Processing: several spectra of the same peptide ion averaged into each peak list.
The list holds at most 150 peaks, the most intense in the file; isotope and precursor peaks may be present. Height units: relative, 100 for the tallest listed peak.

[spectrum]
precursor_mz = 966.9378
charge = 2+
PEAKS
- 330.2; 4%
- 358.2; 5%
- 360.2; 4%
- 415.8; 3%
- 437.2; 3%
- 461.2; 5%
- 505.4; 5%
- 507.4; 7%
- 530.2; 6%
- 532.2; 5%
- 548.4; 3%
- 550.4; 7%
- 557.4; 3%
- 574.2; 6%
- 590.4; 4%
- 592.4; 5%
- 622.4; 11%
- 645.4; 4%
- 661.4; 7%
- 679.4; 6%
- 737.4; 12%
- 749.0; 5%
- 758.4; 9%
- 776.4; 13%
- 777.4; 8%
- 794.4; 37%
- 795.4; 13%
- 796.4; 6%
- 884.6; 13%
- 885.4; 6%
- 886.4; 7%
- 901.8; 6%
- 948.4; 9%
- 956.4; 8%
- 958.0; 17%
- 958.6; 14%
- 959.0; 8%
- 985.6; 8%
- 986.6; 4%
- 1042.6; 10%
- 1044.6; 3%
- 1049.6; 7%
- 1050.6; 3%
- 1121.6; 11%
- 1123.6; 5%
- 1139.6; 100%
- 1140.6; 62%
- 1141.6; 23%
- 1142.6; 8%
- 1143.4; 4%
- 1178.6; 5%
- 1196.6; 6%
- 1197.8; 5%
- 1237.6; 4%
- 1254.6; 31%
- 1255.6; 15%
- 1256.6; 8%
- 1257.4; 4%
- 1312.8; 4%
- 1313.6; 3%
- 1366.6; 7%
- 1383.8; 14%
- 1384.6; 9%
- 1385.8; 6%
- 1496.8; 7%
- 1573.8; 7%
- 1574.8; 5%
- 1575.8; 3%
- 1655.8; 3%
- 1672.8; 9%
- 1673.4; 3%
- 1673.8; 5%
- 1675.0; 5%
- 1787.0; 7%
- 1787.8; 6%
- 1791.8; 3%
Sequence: MASFLEDPGTFDDFVNK
P(correct): 99%
Modified residues: none
Elemental formula: C87H125N19O29S
Matched intensity: 67%
Backbone bonds with an ion: 12 of 16
Peak assignments: y3+ 360.2 | b4+ 437.2 | y4+ 507.4 | b5+ 550.4 | y5+ 622.4 | b6-H2O+ 661.4 | b6+ 679.4 | y6+ 737.4 | y13++ 749.0 | b7-H2O+ 776.4 | b7+ 794.4 | b7+ M+1 795.4 | y7+ 884.6 | y7+ M+1 885.4 | b9+ 948.4 | precursor-H2O++ 958.0 | y8+ 985.6 | y8+ M+1 986.6 | y9+ 1042.6 | b10+ 1049.6 | b10+ M+1 1050.6 | y10-H2O+ 1121.6 | y10+ 1139.6 | y10+ M+1 1140.6 | b11-H2O+ 1178.6 | b11+ 1196.6 | y11-NH3+ 1237.6 | y11+ 1254.6 | y11+ M+1 1255.6 | y12-NH3+ 1366.6 | y12+ 1383.8 | y13+ 1496.8 | b14+ 1573.8 | b14+ M+1 1574.8 | b15-NH3+ 1655.8 | b15+ 1672.8

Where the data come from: Sample origin: Danio rerio. Fragmentation mode: CID. Fragment masses are of low resolution, good to about 0.5 m/z.